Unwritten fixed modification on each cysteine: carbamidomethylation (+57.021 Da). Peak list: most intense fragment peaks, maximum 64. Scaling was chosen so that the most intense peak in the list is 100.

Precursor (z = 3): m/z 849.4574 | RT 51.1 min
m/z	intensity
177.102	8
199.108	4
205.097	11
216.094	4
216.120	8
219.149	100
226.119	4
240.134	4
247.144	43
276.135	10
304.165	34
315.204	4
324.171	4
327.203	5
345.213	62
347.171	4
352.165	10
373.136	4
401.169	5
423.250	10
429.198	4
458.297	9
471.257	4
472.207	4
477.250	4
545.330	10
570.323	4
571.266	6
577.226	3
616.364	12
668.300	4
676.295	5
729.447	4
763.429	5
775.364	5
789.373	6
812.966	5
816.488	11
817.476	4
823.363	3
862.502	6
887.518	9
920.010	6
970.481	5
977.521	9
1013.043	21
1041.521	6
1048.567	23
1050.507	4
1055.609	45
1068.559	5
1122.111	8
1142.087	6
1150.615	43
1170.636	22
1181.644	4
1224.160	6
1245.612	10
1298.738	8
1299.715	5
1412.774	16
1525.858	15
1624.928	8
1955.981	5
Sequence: VFGFAADDVVLNKDPAASLASLPTK
Est. probability: 99%
PTMs: none
Elemental formula: C116H184N28O36
Calculated mass: 2545.3428 Da
Intensity explained: 84%
Bonds covered: 21 of 24
Observed mass: 2545.350 Da
Residues the ladder does not order: P15-A16, P23-K25
Peaks accounted for:
m/z 177.102: int FG-CO
m/z 199.108: int PT
m/z 205.097: int FG
m/z 219.149: a2
m/z 240.134: int PAA
m/z 247.144: b2
m/z 276.135: int GFA
m/z 304.165: b3
m/z 327.203: y3-H2O
m/z 345.213: y3
m/z 347.171: int GFAA
m/z 352.165: int FGF
m/z 373.136: int AADD
m/z 401.169: int ADDV
m/z 429.198: int DDVV
m/z 458.297: y4
m/z 471.257: int LNKD
m/z 545.330: y5
m/z 616.364: y6
m/z 729.447: y7
m/z 763.429: y15 2+
m/z 812.966: y16 2+
m/z 816.488: y8
m/z 823.363: b8
m/z 862.502: y17 2+
m/z 887.518: y9
m/z 920.010: y18 2+
m/z 977.521: y19 2+
m/z 1013.043: y20 2+
m/z 1048.567: y21 2+
m/z 1055.609: y11
m/z 1122.111: y22 2+
m/z 1142.087: y23-NH3 2+
m/z 1150.615: y23 2+
m/z 1170.636: y12
m/z 1224.160: y24 2+
m/z 1298.738: y13
m/z 1412.774: y14
m/z 1525.858: y15
m/z 1624.928: y16

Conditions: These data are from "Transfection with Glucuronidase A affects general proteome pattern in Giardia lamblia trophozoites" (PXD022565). Taxonomy: Giardia duodenalis assemblage B. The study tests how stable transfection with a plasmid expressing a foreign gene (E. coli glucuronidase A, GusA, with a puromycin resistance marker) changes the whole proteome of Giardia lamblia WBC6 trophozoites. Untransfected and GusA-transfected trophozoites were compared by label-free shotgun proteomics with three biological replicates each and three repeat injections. Recorded for this sample: strain: WBC6; material: trophozoites; genotype: wild type (untransfected); medium: modified TYI-S-33. The protease here was trypsin. Acquired on Q Exactive HF with HCD.